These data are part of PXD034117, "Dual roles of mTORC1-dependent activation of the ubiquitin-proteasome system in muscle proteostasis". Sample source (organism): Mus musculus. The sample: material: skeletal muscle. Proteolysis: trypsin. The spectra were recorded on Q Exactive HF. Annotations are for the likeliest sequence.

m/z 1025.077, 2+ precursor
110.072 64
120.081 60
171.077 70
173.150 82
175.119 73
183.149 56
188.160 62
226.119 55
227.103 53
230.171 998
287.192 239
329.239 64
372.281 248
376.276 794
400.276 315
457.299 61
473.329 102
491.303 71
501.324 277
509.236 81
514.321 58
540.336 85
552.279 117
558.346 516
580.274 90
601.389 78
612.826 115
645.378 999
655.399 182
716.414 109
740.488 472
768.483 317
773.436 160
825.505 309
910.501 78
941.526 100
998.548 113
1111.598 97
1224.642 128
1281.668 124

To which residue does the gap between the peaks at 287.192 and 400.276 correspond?
The two peaks differ by 113.084; this matches leucine or isoleucine (L/I), residue mass 113.084.

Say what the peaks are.
171.077 [internal GP[+15.9949]], 226.119 [internal GPA], 227.103 [internal P[+15.9949]P[+15.9949]], 230.171 [whole tag], 287.192 [b_1], 372.281 [a_2], 376.276 [y_1], 400.276 [b_2], 473.329 [a_3], 491.303 [y_2], 501.324 [b_3], 509.236 [internal P[+15.9949]P[+15.9949]GPAG], 540.336 [b_4-18], 558.346 [b_4], 612.826 [y_11^2], 645.378 [y_4], 655.399 [b_5], 716.414 [y_5], 740.488 [a_6], 768.483 [b_6], 773.436 [y_6], 825.505 [b_7], 941.526 [y_8], 998.548 [y_9], 1111.598 [y_10], 1224.642 [y_11], 1281.668 [y_12]

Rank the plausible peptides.
[+229.1629]-GLTGPIGP[+15.9949]P[+15.9949]GPAGAPGDK[+229.1629]
How sure: fairly confident, 90%

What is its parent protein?
Collagen alpha-1(I) chain (Col1a1, P11087), residues 753 to 770.

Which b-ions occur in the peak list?
b1, b2, b3, b4, b5, b6 and b7.